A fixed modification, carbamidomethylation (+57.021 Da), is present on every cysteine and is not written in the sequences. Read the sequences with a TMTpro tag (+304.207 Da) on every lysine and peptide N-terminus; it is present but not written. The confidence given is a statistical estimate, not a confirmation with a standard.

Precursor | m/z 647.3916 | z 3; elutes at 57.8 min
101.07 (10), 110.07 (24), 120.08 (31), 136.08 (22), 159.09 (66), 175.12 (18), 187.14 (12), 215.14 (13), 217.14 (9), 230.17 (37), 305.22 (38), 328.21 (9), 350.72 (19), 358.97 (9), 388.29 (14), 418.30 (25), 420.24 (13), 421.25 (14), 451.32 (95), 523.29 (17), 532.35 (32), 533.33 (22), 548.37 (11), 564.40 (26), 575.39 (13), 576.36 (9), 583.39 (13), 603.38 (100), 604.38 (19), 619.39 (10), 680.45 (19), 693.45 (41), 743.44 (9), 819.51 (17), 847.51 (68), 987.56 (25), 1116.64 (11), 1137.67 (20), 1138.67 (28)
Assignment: LNAPFWTIELK
Chance of being right: 0.99
Mods: only the fixed ones
Chemical formula: C81[13C]14H148N16[15N]4O22
Theoretical neutral mass: 1939.1428 Da
Precursor error: +5.2 ppm
Matched intensity: 59%
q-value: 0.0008
Protein match: Multiple epidermal growth factor-like domains protein 9 (Megf9, Q8BH27)
Residues: 544-554
Species: Mus musculus
Order taken from the database: P4-F5, W6-I8
Peak annotations:
  120.08 imm F
  159.09 imm W
  187.14 int TI-CO
  215.14 int TI
  305.22 intact tag
  418.30 b1
  451.32 y1
  532.35 b2
  564.40 y2
  575.39 a3
  603.38 b3
  693.45 y3
  819.51 a5
  847.51 b5
  1116.64 b7-H2O

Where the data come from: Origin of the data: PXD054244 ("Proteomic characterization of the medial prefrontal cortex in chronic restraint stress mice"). Organism: Mus musculus. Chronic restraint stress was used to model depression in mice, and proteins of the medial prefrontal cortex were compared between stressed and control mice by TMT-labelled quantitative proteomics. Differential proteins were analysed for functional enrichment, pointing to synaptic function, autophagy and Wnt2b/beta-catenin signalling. Experimental condition: material: medial prefrontal cortex. Cleavage enzyme: trypsin. The spectra were recorded on Orbitrap Fusion Lumos.